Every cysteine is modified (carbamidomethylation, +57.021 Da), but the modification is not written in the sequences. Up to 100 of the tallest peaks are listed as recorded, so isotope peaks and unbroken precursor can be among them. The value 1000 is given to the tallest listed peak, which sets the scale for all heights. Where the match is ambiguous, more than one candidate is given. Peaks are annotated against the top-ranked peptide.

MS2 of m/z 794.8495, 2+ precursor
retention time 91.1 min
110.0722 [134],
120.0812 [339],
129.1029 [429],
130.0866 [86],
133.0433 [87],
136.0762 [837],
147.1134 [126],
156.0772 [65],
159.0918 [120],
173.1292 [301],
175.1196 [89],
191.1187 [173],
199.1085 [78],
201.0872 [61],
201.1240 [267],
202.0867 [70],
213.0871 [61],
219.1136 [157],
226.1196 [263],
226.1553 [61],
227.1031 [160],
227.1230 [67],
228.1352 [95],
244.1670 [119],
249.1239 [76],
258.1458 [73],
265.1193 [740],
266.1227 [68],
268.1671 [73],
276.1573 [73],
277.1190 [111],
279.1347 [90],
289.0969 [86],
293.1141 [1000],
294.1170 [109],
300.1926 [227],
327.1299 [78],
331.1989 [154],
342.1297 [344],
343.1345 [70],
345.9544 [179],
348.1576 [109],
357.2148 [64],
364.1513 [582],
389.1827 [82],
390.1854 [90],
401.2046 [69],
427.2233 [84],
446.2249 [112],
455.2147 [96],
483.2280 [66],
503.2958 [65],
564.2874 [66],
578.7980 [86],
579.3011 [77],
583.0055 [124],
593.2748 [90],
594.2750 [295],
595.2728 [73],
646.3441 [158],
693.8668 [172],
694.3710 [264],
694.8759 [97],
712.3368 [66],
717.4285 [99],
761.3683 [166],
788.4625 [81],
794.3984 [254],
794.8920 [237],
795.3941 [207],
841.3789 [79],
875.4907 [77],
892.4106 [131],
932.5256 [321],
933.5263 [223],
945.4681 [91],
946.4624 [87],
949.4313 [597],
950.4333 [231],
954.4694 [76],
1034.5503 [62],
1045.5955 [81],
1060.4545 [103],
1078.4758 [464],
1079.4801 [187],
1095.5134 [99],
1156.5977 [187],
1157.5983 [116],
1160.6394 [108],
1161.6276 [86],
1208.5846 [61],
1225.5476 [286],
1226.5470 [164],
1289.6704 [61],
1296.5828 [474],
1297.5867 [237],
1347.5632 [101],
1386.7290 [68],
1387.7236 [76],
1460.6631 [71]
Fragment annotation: imm F 120.08, y1-18 129.10, y1-17 130.09, imm Y 136.08, y1 147.11, int(SI-28) 173.13, int(AF-28) 191.12, int(EA) 201.09, int(SI) 201.12, int(AF) 219.11, y2-18 226.16, y2 244.17, int(FE-28) 249.12, a2 265.12, a2 M+1 266.12, int(FE) 277.12, b2 293.11, b2 M+1 294.12, y3 331.20, int(EAF) 348.16, b3 364.15, y4 446.22, y6 646.34, y7 761.37, y8 892.41, y9 949.43, y9 M+1 950.43, y10 1078.48, y10 M+1 1079.48, y11 1225.55, y11 M+1 1226.55, y12 1296.58, y12 M+1 1297.59
First choice: YEAFEGMDSIDSPK (firm, 99%)
PTMs: none
Calculated mass: 1587.6763 Da
Mass error: +5.1 ppm
Explained intensity: 54%
Bond coverage: 11 of 13
Protein match: PCI domain-containing protein (NEMVEDRAFT_v1g219029, A7SXG5)
Residues: 228-241
Species: Nematostella vectensis
Order taken from the database: Y1-E2, S9-I10

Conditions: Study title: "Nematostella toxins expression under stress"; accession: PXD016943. The sample analysed here came from Nematostella vectensis. Sample details: material: whole polyps (3 females pooled); strain: North Carolina population; treatment: control (20 °C, normal conditions). The proteins underwent trypsin digestion. Spectra from Q Exactive, fragmentation method HCD.